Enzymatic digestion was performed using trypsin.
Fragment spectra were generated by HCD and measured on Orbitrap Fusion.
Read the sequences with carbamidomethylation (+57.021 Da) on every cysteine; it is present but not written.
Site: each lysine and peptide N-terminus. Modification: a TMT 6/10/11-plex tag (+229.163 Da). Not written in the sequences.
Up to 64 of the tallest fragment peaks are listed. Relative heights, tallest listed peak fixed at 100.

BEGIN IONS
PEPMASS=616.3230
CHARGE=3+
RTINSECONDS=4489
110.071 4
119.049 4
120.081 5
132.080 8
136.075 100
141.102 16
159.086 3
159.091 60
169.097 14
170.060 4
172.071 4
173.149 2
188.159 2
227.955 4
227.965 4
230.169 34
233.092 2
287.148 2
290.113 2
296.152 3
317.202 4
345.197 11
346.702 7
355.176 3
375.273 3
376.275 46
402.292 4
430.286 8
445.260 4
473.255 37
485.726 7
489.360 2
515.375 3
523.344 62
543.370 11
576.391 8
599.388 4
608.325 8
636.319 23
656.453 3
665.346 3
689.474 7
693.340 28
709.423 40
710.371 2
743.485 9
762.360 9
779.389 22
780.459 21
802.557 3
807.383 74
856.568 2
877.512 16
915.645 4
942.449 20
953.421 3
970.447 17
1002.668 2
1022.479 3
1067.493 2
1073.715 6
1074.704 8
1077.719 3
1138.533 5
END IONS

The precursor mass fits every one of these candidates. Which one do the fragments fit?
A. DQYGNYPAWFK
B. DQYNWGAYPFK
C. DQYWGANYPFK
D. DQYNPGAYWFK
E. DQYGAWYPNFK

A: DQYGNYPAWFK. Matching the b and y ions to the spectrum gives 13 for A, 5 for B, 5 for C, 7 for D and 6 for E.

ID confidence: very high, 99%
Peak assignments: 376.275 (y1), 523.344 (y2), 709.423 (y3), 780.459 (y4), 877.512 (y5), 345.197 (b1), 473.255 (b2), 636.319 (b3), 693.340 (b4), 807.383 (b5), 970.447 (b6), 1067.493 (b7), 1138.533 (b8), 346.702 (y3-NH3²⁺), 953.421 (b6-NH3), 317.202 (a1), 445.260 (a2), 608.325 (a3), 665.346 (a4), 779.389 (a5), 942.449 (a6), 141.102 (internal-PA-CO), 169.097 (internal-PA), 172.071 (internal-GN), 355.176 (internal-PAW), 120.081 (immonium F), 136.075 (immonium Y), 159.091 (immonium W), 230.169 (tag ion)